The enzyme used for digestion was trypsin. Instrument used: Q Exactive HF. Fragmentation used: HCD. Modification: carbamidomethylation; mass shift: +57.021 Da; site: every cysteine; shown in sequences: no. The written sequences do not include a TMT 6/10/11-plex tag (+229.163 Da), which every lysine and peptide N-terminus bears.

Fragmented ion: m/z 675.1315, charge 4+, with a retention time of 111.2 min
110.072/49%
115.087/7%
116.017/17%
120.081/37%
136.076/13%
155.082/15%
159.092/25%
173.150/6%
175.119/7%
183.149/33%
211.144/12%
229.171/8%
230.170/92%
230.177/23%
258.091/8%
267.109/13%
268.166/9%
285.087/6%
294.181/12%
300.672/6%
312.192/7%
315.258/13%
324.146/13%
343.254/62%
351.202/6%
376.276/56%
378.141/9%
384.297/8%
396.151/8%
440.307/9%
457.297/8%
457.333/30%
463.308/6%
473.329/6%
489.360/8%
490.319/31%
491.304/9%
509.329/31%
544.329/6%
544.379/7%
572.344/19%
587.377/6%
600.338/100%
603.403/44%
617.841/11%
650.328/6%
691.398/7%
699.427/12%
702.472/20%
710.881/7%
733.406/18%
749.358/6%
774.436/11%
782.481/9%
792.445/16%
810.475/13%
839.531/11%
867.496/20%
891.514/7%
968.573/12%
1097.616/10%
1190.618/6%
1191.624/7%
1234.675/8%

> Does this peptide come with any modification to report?
No, none to report.

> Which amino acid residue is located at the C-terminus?
It is lysine (K).

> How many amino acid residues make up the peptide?
Residue count: 19.

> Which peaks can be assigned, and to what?
376.276  y1
490.319  y2
603.403  y3
702.472  y4
839.531  y5
968.573  y6
1097.616  y7
1234.675  y8
617.841  y8 2+
710.881  y9 2+
343.254  b1
440.307  b2
600.338  b3
810.475  b5
867.496  b6
315.258  a1
572.344  a3
782.481  a5
155.082  GP internal
183.149  PL-CO internal
211.144  PL internal
258.091  PC internal
267.109  HE internal
268.166  PLG internal
294.181  PLT-H2O internal
312.192  PLT internal
324.146  WH internal
378.141  HEE-H2O internal
396.151  HEE internal
110.072  H immonium
159.092  W immonium
230.170  whole tag

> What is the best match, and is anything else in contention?
LPCPLGPLTVWHEEHVLNK (99%)
Likely also present: NISFTVWDVGGQDK, 3+, precursor 675.37. Ions: b2 457.297, y2 491.304, b3 544.329, b4 691.398, y5 733.406, b5 792.445, b6 891.514